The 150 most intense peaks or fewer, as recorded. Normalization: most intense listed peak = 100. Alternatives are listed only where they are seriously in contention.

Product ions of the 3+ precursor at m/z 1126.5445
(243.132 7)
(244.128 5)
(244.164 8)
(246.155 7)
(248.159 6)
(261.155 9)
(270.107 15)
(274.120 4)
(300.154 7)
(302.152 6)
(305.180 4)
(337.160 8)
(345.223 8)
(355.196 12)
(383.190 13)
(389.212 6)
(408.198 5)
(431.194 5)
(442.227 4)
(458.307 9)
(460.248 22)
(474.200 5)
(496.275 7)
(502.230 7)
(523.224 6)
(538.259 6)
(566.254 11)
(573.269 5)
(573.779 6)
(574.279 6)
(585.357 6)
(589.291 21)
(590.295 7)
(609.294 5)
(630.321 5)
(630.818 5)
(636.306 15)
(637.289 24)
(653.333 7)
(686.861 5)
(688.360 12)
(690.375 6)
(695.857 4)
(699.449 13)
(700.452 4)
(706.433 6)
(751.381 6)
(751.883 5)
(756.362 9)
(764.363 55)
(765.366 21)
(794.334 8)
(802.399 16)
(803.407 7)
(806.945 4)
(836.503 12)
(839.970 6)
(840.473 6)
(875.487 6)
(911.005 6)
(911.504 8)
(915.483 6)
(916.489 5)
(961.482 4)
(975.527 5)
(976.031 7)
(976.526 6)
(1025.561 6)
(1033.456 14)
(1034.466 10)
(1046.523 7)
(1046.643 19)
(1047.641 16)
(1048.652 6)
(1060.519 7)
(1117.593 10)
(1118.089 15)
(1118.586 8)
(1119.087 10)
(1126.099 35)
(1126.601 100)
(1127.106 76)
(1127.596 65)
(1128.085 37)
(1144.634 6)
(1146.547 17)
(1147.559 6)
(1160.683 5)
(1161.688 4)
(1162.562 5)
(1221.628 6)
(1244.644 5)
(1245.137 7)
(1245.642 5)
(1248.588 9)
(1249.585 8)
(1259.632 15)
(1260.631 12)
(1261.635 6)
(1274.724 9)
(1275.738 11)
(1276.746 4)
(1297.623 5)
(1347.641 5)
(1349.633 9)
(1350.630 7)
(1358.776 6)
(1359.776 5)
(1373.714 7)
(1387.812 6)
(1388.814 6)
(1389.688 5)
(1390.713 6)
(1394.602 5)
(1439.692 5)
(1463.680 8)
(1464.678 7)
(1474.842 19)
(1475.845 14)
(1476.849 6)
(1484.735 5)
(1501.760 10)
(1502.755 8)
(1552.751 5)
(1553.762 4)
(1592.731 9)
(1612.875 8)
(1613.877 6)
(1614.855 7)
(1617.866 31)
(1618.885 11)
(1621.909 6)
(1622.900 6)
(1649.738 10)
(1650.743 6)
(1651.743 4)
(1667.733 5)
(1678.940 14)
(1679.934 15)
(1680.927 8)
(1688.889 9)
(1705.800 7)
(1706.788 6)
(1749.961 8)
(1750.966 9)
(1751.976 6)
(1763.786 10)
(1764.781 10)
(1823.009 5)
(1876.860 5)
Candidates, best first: {"AHQADLQPGDIILEINGENTSDMLNVEAQNK": "very high"}
Calculated mass: 3376.6205 Da; Precursor mass error: -2.6 ppm; Explained intensity: 34%; Cleavages seen: 24 of 30; From protein: PDZ and LIM domain protein 2 (PDLIM2, A0A671U7W3); Position in protein: 38-68; Precursor neutral mass: 3376.612 Da; Residues the ladder does not order: A1-Q3, P8-D10, S21-D22, N30-K31
What each peak is: 244.13 y2-NH3, 261.16 y2, 270.11 int. PGD, 300.15 int. ADL, 337.16 b3, 383.19 int. PGDI, 389.21 y3, 408.20 b4, 460.25 y4, 474.20 int. DMLN, 496.28 int. PGDII, 523.22 b5, 573.78 b11^2, 574.28 b11^2 isotope, 589.29 y5, 590.30 y5 isotope, 630.32 b12^2, 630.82 b12^2 isotope, 636.31 b6, 686.86 b13^2, 688.36 y6, 751.38 b14^2, 751.88 b14^2 isotope, 764.36 b7, 765.37 b7 isotope, 802.40 y7, 803.41 y7 isotope, 915.48 y8, 916.49 y8 isotope, 1033.46 b10, 1034.47 b10 isotope, 1046.52 y9, 1146.55 b11, 1147.56 b11 isotope, 1248.59 y11, 1249.59 y11 isotope, 1259.63 b12, 1260.63 b12 isotope, 1261.64 b12 2nd isotope, 1349.63 y12, 1350.63 y12 isotope, 1463.68 y13, 1464.68 y13 isotope, 1484.74 b14-NH3, 1501.76 b14, 1502.76 b14 isotope, 1592.73 y14, 1614.86 b15, 1649.74 y15, 1650.74 y15 isotope, 1651.74 y15 2nd isotope, 1763.79 y16, 1764.78 y16 isotope, 1876.86 y17
Probably mixed in: MAVEAAGFSLNNPLHQIIVAR, charge 2, m/z 1126.11; its peaks: 246.16 y2, 302.15 b3, 345.22 y3, 431.19 b4, 458.31 y4, 502.23 b5, 573.27 b6, 699.45 y6, 836.50 y7, 1046.64 y9, 1160.68 y10, 1274.72 y11, 1387.81 y12, 1474.84 y13, 1552.75 b15, 1621.91 y14, 1678.94 y15, 1749.96 y16

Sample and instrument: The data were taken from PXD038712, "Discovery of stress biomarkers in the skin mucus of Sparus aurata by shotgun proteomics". Taxon: Sparus aurata. The sample: material: skin mucus; treatment: hypoxia. The proteins underwent trypsin digestion. Data were collected on Q Exactive.